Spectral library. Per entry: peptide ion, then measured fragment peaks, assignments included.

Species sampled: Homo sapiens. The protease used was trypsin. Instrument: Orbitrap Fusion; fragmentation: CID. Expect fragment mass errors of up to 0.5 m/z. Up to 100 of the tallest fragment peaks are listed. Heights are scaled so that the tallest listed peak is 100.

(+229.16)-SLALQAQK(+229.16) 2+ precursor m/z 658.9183
-----
230.29 <5>
235.25 <1>
317.32 <4> b1
376.41 <8> y1
396.82 <2>
397.70 <3>
402.30 <2> a2
423.78 <2>
424.68 <3>
429.12 <7>
430.23 <8> b2
431.76 <4>
440.34 <2>
441.14 <3>
463.30 <3>
464.31 <5>
472.64 <19>
473.59 <11>
487.44 <2>
496.40 <2>
501.50 <11> b3
504.38 <4> y2
505.50 <1> y2 isotope
523.31 <1>
528.51 <4>
575.41 <8> y3
576.74 <2>
586.54 <2>
588.34 <1>
589.45 <2>
590.35 <1>
597.64 <1>
601.13 <1>
603.63 <14>
605.82 <2>
610.00 <2>
614.41 <9> b4
616.18 <18>
619.00 <2>
623.30 <2>
624.31 <4>
625.73 <1>
627.32 <15>
629.32 <1>
631.43 <4>
632.63 <5>
635.59 <51>
637.51 <100>
640.43 <9>
641.36 <7>
642.46 <4>
644.06 <5>
645.26 <5>
646.33 <3>
647.11 <3>
647.94 <3>
650.41 <16>
685.42 <1>
686.48 <2> y4-NH3
701.44 <4>
703.32 <8> y4
704.29 <14>
705.31 <12>
706.59 <8>
709.27 <4>
710.29 <3>
711.35 <3>
714.49 <2>
726.12 <2>
742.39 <8> b5
799.44 <2>
813.36 <4> b6
816.39 <9> y5
817.63 <2>
887.69 <8> y6
900.14 <1>
901.20 <1>
902.24 <1>
908.78 <2>
941.31 <3>
942.25 <2>
943.19 <1>
944.18 <2>
945.20 <2>
959.35 <2>
965.22 <2>
966.22 <3>
967.30 <2>
1000.29 <4>
1001.57 <1>
1029.17 <4>
1030.20 <6>
1031.27 <7>
1032.39 <1>
1087.35 <3>
1158.34 <3>
1159.37 <8>
1160.31 <4>
1161.29 <5>
1162.35 <5>
-----
Confidence in the match: 0.99

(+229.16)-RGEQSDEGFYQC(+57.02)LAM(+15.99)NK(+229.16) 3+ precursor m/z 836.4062
-----
376.32 <3> y1
386.21 <1>
451.92 <17> b6++
473.27 <1>
490.33 <5> y2
491.44 <2>
516.24 <5> b7++
573.30 <7>
574.30 <2>
604.25 <2>
605.00 <1>
618.54 <4>
632.74 <2>
637.23 <5> y3
638.54 <1>
644.37 <8>
645.29 <3>
657.20 <1>
657.92 <2>
661.35 <1>
674.59 <1>
686.09 <2>
691.16 <1>
693.65 <3>
699.57 <3>
700.43 <5> b4
708.32 <8> y4
709.34 <3> y4 isotope
749.49 <2>
750.32 <1>
757.30 <4>
758.52 <2>
763.59 <6>
764.29 <7>
768.60 <1>
769.34 <1>
770.24 <1>
772.29 <2>
776.03 <1>
782.92 <2>
785.21 <2>
786.30 <2>
791.83 <3>
795.45 <2>
798.33 <5>
799.22 <2>
800.34 <3>
801.07 <2>
801.75 <2>
803.32 <2>
804.59 <17> y5-NH3
806.34 <3>
807.41 <1>
809.55 <18>
813.89 <2>
815.37 <100>
818.44 <6>
821.42 <4> y5
822.42 <2> y5 isotope
827.64 <5>
844.07 <9> b12++
854.49 <2>
855.24 <2>
886.53 <3>
900.38 <11> b13++
901.22 <5>
902.33 <5>
903.54 <3>
912.31 <1>
917.29 <2>
918.46 <2>
935.90 <16> b14++
936.84 <4>
977.97 <3>
981.24 <2>
982.32 <2>
1009.62 <4> b15++
1010.99 <1>
1011.81 <3>
1034.67 <2>
1039.58 <6>
1040.64 <4>
1066.44 <2> b16++
1067.32 <2>
1109.19 <2>
1124.12 <2>
1143.60 <1>
1144.52 <1>
1152.86 <1>
1175.55 <4>
1177.14 <5>
1235.24 <2>
1236.25 <2>
1398.55 <2>
1441.74 <3>
1515.81 <1>
1526.70 <1>
1527.81 <1>
1605.85 <2>
1606.91 <2>
-----
Confidence in the match: 0.99

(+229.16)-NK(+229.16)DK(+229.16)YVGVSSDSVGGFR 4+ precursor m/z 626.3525
-----
230.26 <8>
376.36 <33>
392.21 <11>
408.35 <24>
409.03 <31> b3++
436.29 <35> y4
437.28 <25>
446.47 <31>
470.17 <26>
473.36 <8>
479.54 <45>
489.35 <11>
498.52 <55>
505.44 <18>
522.29 <32>
528.84 <24>
531.63 <54> b8+++
535.29 <13> y5
539.11 <10>
551.33 <15>
554.54 <19>
560.45 <68> b9+++
562.29 <11>
563.40 <8>
566.86 <8>
572.52 <9>
573.65 <14>
577.12 <16>
580.30 <11>
583.54 <21>
587.15 <12>
588.48 <9>
589.36 <14>
590.14 <11>
591.02 <13>
593.37 <10>
594.13 <14>
594.80 <21>
596.48 <12>
600.21 <23>
601.30 <15>
602.47 <17>
604.97 <86>
606.52 <10>
608.87 <35>
610.22 <10>
611.27 <23>
614.58 <25>
615.38 <9>
616.06 <12>
617.77 <80>
634.29 <8>
637.88 <32>
639.47 <9>
644.80 <14>
647.49 <10>
648.55 <8>
650.89 <34>
656.98 <53>
658.52 <8>
668.83 <13>
680.60 <12>
683.85 <28>
688.00 <14>
689.03 <17>
689.94 <17>
702.76 <15>
704.55 <9>
709.07 <31> b14+++
718.25 <11>
719.08 <11>
727.49 <9>
728.27 <15>
733.52 <10>
734.51 <16>
737.21 <16> y7
743.88 <12>
747.21 <36> b7++
752.71 <22>
758.55 <20>
767.74 <9>
776.19 <17>
777.16 <21>
782.22 <100>
783.39 <92>
796.20 <10>
797.11 <8>
824.20 <13>
834.96 <8>
844.30 <61> y14++
861.67 <11>
862.52 <8>
863.54 <9>
877.13 <15>
911.14 <16>
912.31 <12>
975.60 <12>
984.32 <13>
1067.18 <9>
1093.38 <8>
-----
Confidence in the match: 0.98

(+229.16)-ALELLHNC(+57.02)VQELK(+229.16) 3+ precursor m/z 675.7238
-----
230.25 <4>
376.41 <26> y1
377.45 <3> y1 isotope
391.03 <13>
433.54 <5>
440.02 <4>
447.55 <13>
453.98 <22> b6++
489.41 <24> y2
490.53 <3> y2 isotope
494.07 <5>
496.36 <9>
502.05 <3>
505.05 <83>
506.17 <3>
511.00 <35> b7++
519.67 <7>
523.67 <5>
529.37 <3>
530.35 <3>
532.30 <4>
540.63 <22>
543.37 <11> b3
545.28 <15>
546.03 <10>
554.58 <100>
558.39 <3>
560.39 <10> y7++
562.42 <3>
572.33 <4>
577.08 <18>
581.01 <4>
582.34 <3>
586.32 <7>
588.12 <8>
590.99 <40> b8++
595.02 <23>
597.16 <8>
600.50 <5>
602.15 <7>
611.17 <52>
618.27 <37> y3
619.49 <5>
620.53 <7>
622.20 <3>
626.18 <9>
626.86 <7>
629.11 <25> y8++
631.97 <17>
634.24 <4>
640.47 <41> b9++
643.41 <3>
645.67 <6>
649.19 <8>
652.66 <3>
654.44 <13>
656.38 <19> b4
657.57 <5> b4 isotope
658.61 <5>
661.59 <13>
664.22 <18>
666.87 <22>
690.52 <4>
696.10 <7>
704.55 <22> b10++
728.32 <6>
729.37 <11> y4-NH3
732.50 <3>
741.63 <6>
742.61 <4>
745.27 <3>
746.38 <43> y4
747.52 <10> y4 isotope
760.31 <13>
769.44 <93> b5
774.21 <11>
775.29 <9>
811.54 <4>
816.95 <6>
819.00 <3>
825.14 <6>
825.85 <9> b12++
842.32 <4>
845.36 <20> y5
846.42 <5> y5 isotope
848.77 <4>
863.06 <4> y12++
893.30 <5>
894.27 <4>
906.40 <10> b6
925.38 <3>
934.05 <8>
934.92 <5>
936.02 <5>
946.28 <5>
1005.29 <14>
1006.52 <6>
1008.17 <4>
1119.23 <11>
1120.24 <6>
-----
Confidence in the match: 0.99

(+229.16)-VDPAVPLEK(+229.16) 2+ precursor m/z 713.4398
-----
230.22 <9>
301.30 <5> a1
329.27 <9> b1
372.31 <3>
376.32 <17> y1
377.32 <3> y1 isotope
386.30 <3>
434.26 <2>
443.20 <2>
444.31 <79> b2
445.35 <7> b2 isotope
448.44 <2>
473.11 <7>
477.33 <3>
487.31 <2>
505.36 <7> y2
509.97 <2>
521.45 <5>
523.23 <2> b3-H2O
548.34 <2>
573.49 <3>
584.40 <2>
612.33 <16> b4
613.34 <3> b4 isotope
618.45 <3> y3
620.33 <2>
628.28 <3>
634.75 <2>
636.24 <3>
638.51 <5>
645.59 <2>
646.90 <2>
649.21 <2>
653.98 <2>
655.10 <2>
656.52 <4>
659.23 <2>
660.36 <2>
663.52 <6>
664.78 <3>
667.54 <2>
669.38 <2>
672.65 <2>
673.38 <2>
675.57 <2>
677.27 <3>
678.22 <3>
681.27 <14>
683.35 <18> a5
684.51 <3>
685.45 <2>
686.22 <3>
687.16 <6>
688.82 <2>
690.46 <4>
692.41 <25>
695.50 <12>
697.30 <7>
698.36 <4>
699.31 <3>
700.08 <2>
701.31 <7>
702.31 <2>
703.04 <3>
704.52 <12> parent-H2O++
728.61 <3>
729.55 <4>
768.40 <3>
786.47 <2>
787.94 <3>
794.06 <2>
814.82 <8>
825.23 <2>
827.33 <2>
830.91 <3>
831.85 <3>
847.99 <2>
852.03 <2>
862.97 <2>
881.14 <2>
882.12 <7>
885.33 <3>
893.27 <2>
921.48 <2> b7
981.63 <4>
982.56 <100> y7
990.15 <2>
992.61 <2>
1033.10 <2>
1041.27 <4>
1042.23 <2>
1050.28 <5>
1097.36 <9> y8
1196.49 <3>
1267.51 <4>
1268.45 <6>
1269.46 <4>
1270.47 <3>
1271.54 <4>
1272.52 <2>
-----
Confidence in the match: 0.98

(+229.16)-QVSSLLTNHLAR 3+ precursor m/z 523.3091
-----
175.00 <3> y1
230.12 <6>
246.19 <7>
248.74 <5>
288.73 <5>
298.14 <3>
307.33 <5>
338.21 <2>
347.52 <3>
356.23 <9> y6++
357.13 <3>
359.22 <14> y3
360.27 <3> y3 isotope
363.70 <7>
365.22 <3>
372.61 <3>
376.19 <10>
377.25 <4>
400.41 <2>
404.10 <7>
407.98 <5>
412.69 <9> y7++
413.48 <9>
429.04 <5>
429.90 <3>
449.08 <3>
452.56 <3>
456.29 <7>
457.08 <10> b2
458.12 <7>
459.27 <27>
460.30 <4>
464.91 <4>
466.58 <6>
469.37 <5>
470.82 <6>
473.17 <6>
474.02 <5>
478.69 <3>
479.64 <8> b7++
480.30 <12>
487.20 <4>
488.19 <4>
491.67 <6>
492.61 <3>
494.04 <3>
495.13 <3>
496.37 <24> y4
497.69 <5>
498.79 <2>
501.73 <18>
502.75 <11>
505.32 <21>
506.38 <7>
507.12 <7>
508.81 <22>
511.84 <45>
514.53 <36>
516.43 <4>
517.65 <100> parent-H2O+++
539.71 <3>
543.18 <4>
544.42 <5>
547.77 <10>
556.62 <5>
572.18 <2>
576.44 <3>
586.80 <3>
591.36 <7>
596.67 <3>
603.38 <3>
605.44 <19> b9++
610.28 <21> y5
611.37 <5> y5 isotope
613.26 <17> b4-H2O
614.42 <3> b4-H2O isotope
631.24 <23> b4
632.40 <3> b4 isotope
633.30 <3>
633.93 <3>
653.38 <5>
661.89 <15> b10++
669.65 <2>
688.56 <2>
694.13 <5>
697.50 <14> b11++
698.51 <3>
705.15 <5>
706.37 <5>
707.67 <7>
711.29 <43> y6
712.37 <8> y6 isotope
716.44 <2>
726.40 <5>
744.24 <34> b5
745.43 <9> b5 isotope
824.34 <12> y7
825.67 <5>
857.28 <9> b6
858.12 <5> b6 isotope
-----
Confidence in the match: 0.99